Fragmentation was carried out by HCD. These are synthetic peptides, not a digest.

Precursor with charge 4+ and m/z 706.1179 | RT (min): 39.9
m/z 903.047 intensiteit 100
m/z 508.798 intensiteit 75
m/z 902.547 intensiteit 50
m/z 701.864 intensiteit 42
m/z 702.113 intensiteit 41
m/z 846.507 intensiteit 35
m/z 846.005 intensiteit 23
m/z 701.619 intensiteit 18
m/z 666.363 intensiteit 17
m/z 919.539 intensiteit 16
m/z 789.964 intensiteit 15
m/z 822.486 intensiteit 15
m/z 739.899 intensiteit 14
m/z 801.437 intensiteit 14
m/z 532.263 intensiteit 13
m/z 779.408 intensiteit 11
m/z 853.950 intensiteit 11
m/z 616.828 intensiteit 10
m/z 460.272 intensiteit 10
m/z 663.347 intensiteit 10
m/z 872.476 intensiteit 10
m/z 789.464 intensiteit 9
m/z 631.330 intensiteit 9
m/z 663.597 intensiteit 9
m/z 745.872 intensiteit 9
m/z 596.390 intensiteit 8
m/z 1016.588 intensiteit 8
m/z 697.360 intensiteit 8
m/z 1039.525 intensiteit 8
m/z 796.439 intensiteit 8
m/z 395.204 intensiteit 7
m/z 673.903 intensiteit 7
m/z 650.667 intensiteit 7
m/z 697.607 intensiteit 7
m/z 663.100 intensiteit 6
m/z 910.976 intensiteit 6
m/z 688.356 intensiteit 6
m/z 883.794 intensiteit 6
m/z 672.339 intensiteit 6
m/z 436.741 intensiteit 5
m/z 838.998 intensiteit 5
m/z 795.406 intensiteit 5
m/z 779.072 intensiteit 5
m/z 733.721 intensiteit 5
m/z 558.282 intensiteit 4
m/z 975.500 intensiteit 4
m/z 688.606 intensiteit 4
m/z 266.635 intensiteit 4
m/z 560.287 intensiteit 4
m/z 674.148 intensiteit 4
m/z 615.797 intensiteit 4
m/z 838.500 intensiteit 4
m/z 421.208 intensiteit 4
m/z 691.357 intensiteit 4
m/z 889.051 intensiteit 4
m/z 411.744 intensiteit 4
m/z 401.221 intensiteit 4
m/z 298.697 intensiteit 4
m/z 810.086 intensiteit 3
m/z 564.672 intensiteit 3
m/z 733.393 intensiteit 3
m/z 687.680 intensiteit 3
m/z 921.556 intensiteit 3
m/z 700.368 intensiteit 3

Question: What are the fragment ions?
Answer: 266.64 is y4 2+ | 395.20 is y3 | 401.22 is y7 2+ | 436.74 is y8 2+ | 532.26 is y4 | 558.28 is y10 2+ | 560.29 is b12 2+ | 615.80 is y11 2+ | 616.83 is b13 2+ | 631.33 is y5 | 650.67 is b19 3+ | 663.10 is y25 4+ | 663.35 is y25 4+ 13C | 663.60 is y25 4+ 13C2 | 666.36 is b14 2+ | 672.34 is y12 2+ | 688.36 is y26 4+ | 688.61 is y26 4+ 13C | 701.62 is p-H2O 4+ | 701.86 is p-NH3 4+ | 702.11 is p-NH3 4+ 13C | 733.39 is y21 3+ | 733.72 is y21 3+ 13C | 739.90 is b15 2+ | 745.87 is y13 2+ | 779.07 is y22 3+ | 779.41 is y22 3+ 13C | 795.41 is y14 2+ | 796.44 is b16 2+ | 801.44 is y7 | 853.95 is b17 2+ | 872.48 is y8 | 883.79 is y25 3+ | 910.98 is b18 2+ | 975.50 is b19 2+ | 1039.53 is b21 2+

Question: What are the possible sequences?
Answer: ATSNLHRGPGGALVFLDNEAGLVHGYR
How sure: very high
Other contenders: -